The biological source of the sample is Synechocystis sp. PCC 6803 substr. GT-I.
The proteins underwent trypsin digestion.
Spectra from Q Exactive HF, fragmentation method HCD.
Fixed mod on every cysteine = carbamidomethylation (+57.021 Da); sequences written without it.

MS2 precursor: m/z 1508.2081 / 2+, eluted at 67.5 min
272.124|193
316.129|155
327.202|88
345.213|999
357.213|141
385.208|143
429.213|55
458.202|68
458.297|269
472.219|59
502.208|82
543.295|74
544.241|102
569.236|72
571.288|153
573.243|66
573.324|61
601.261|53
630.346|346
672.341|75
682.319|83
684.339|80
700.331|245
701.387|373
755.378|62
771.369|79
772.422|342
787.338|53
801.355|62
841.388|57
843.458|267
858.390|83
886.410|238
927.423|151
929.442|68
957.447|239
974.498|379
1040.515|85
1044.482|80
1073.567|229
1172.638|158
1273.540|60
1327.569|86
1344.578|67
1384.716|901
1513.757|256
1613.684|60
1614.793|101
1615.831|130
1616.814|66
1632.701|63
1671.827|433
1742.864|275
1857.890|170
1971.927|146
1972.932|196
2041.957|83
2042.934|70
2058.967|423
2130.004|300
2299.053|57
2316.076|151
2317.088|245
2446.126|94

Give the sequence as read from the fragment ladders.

Neutral precursor mass: 3014.402 Da, from m/z 1508.2081 at charge 2+.

y ladder from the C-terminus, baseline water + proton = 19.018:
y? 345.213: +326.195 = a gap (residues unknown)
y? 458.297: +113.084 = L/I
y? 573.324: +115.027 = D
y? 630.346: +57.022 = G
y? 701.387: +71.041 = A
y? 772.422: +71.035 = A
y? 843.458: +71.036 = A
y? 974.498: +131.040 = M
y? 1073.567: +99.069 = V
y? 1172.638: +99.071 = V
y? 1384.716: +212.078 = a gap (could be D + P, in either order)
y? 1513.757: +129.041 = E
y? 1614.793: +101.036 = T
y? 1671.827: +57.034 = G
y? 1742.864: +71.037 = A
y? 1857.890: +115.026 = D
y? 1971.927: +114.037 = N
y? 2058.967: +87.040 = S
y? 2130.004: +71.037 = A
y? 2316.076: +186.072 = W
Mass difference, last y ion to MH+: 699.33 = a gap (residues unknown)

b series read N-terminus first; origin at a proton (1.007):
b? 272.124: +271.117 = a gap (could be D + R, in either order)
b? 385.208: +113.084 = L/I
b? 571.288: +186.080 = W
b? 700.331: +129.043 = E
b? 886.410: +186.079 = W
b? 957.447: +71.037 = A
b? 1044.482: +87.035 = S
b? 1273.540: +229.058 = a gap (could be D + N, in either order)
b? 1344.578: +71.038 = A

The steps fix (271.117 Da)LWEWASNDAGTE(212.078 Da)VVMAAAGDL(326.195 Da), where a mass stands for residues that they leave open. Any L could be I.

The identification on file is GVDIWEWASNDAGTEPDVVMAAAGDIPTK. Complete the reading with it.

271.117 Da is GVD, whose residues add up to 271.117.
212.078 Da is PD, whose residues add up to 212.080.
326.195 Da is PTK, whose residues add up to 326.195.
Calculated mass 3014.397 Da; observed 3014.402 Da.

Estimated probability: 99%
Peaks accounted for: 272.124 -> b3, 316.129 -> internal WE, 327.202 -> y3-H2O, 345.213 -> y3, 357.213 -> a4, 385.208 -> b4, 429.213 -> internal IWE, 458.297 -> y4, 502.208 -> internal WEW, 543.295 -> a5, 544.241 -> internal DIWE, 571.288 -> b5, 573.243 -> internal WEWA, 573.324 -> y5, 630.346 -> y6, 682.319 -> b6-H2O, 700.331 -> b6, 701.387 -> y7, 772.422 -> y8, 843.458 -> y9, 886.410 -> b7, 929.442 -> y19^2, 957.447 -> b8, 974.498 -> y10, 1044.482 -> b9, 1073.567 -> y11, 1172.638 -> y12, 1273.540 -> b11, 1327.569 -> b12-NH3, 1344.578 -> b12, 1384.716 -> y14, 1513.757 -> y15, 1613.684 -> b15-H2O, 1614.793 -> y16, 1671.827 -> y17, 1742.864 -> y18, 1857.890 -> y19, 1971.927 -> y20, 1972.932 -> y20 iso1, 2058.967 -> y21, 2130.004 -> y22, 2299.053 -> y23-NH3, 2316.076 -> y23, 2317.088 -> y23 iso1